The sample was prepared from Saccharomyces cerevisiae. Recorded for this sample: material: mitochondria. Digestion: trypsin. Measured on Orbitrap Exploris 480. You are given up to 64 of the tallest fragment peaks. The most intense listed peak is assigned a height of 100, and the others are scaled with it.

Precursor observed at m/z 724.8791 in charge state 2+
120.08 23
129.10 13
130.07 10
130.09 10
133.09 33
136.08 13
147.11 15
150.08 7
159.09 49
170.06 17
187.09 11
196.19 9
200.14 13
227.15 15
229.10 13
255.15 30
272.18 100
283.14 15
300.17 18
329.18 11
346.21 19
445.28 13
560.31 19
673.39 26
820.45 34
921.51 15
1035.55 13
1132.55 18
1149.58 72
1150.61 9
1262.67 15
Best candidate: WINNTFLDVQAK
Certainty: very strong
Modified residues: none
Elemental formula: C67H101N17O19
Calculated monoisotopic mass: 1447.7460 Da
Mass error: -1.6 ppm
Bond coverage: 10 of 11
Source protein: Mitochondrial inner membrane protease subunit 1 (IMP1, P28627)
Location: 177-188
Taxon: Saccharomyces cerevisiae
Stretches of unproven order: Q10-A11
Interpreted peaks: 272.18 is a2, 1149.58 is y10, 159.09 is Imm-W, 820.45 is y7, 673.39 is y6, 120.08 is Imm-F, 560.31 is y5, 346.21 is y3, 1132.55 is y10-NH3, 300.17 is b2, 147.11 is y1, 1262.67 is y11, 921.51 is y8, 445.28 is y4, 1035.55 is y9, 129.10 is y1-H2O, 329.18 is y3-NH3, 130.09 is y1-NH3